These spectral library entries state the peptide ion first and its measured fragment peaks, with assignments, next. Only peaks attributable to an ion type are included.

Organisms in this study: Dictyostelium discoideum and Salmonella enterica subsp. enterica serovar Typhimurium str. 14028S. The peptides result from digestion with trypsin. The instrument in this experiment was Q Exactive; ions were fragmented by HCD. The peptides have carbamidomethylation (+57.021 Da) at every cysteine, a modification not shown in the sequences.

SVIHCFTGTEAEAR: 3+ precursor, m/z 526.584
1123.480 12 [y_10-H2O]
733.345 37 [y_7]
715.333 18 [y_7-H2O]
676.323 16 [y_6]
597.280 13 [b_5]
575.277 48 [y_5]
557.266 14 [y_5-H2O]
446.235 78 [y_4]
437.251 13 [b_4]
411.180 13 [int. IHC]
375.197 26 [y_3]
358.171 13 [y_3-NH3]
298.096 12 [int. HC]
251.149 30 [int. IH]
246.155 60 [y_2]
187.107 34 [b_2]
175.119 27 [y_1]
159.112 100 [a_2]
120.081 33 [imm F]
110.071 45 [imm H]
102.055 19 [imm E]
Estimated confidence: 99%

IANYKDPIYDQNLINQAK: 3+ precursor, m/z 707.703
1043.543 25 [y_9]
928.511 17 [y_8]
915.489 36 [b_8]
802.398 28 [b_7]
800.458 37 [y_7]
705.358 38 [b_6]
686.416 35 [y_6]
573.332 63 [y_5]
521.230 18 [int. NYKD]
460.251 65 [y_4]
443.222 22 [y_4-NH3]
329.181 16 [y_3-NH3]
299.170 20 [b_3]
279.097 15 [int. YD]
244.091 14 [int. DQ]
243.109 23 [int. QN]
228.133 17 [int. NL]
218.149 22 [y_2]
200.138 13 [y_2-H2O]
185.128 40 [b_2]
157.133 40 [a_2]
147.112 19 [y_1]
136.075 100 [imm Y]
130.086 13 [y_1-NH3]
129.102 34 [y_1-H2O]
101.071 12 [imm Q]
Estimated confidence: 99%

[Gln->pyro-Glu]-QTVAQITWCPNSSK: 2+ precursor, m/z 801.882
1220.562 7 [y_10]
1092.513 34 [y_9]
979.427 98 [y_8]
893.439 7 [b_8-H2O]
878.374 40 [y_7]
707.359 7 [b_7-H2O]
692.299 67 [y_6]
674.290 7 [y_6-H2O]
624.333 20 [b_6]
532.271 100 [y_5]
515.244 8 [y_5-NH3]
511.247 40 [b_5]
400.215 8 [int. TVAQ]
383.191 75 [b_4]
355.195 10 [a_4]
312.155 65 [b_3]
299.170 9 [int. VAQ]
294.144 40 [b_3-H2O]
242.149 7 [int. QI]
215.138 9 [int. IT]
200.103 37 [int. AQ]
187.144 7 [int. IT-CO]
159.091 11 [imm W]
147.112 22 [y_1]
130.086 10 [y_1-NH3]
129.101 22 [y_1-H2O]
Estimated confidence: 99%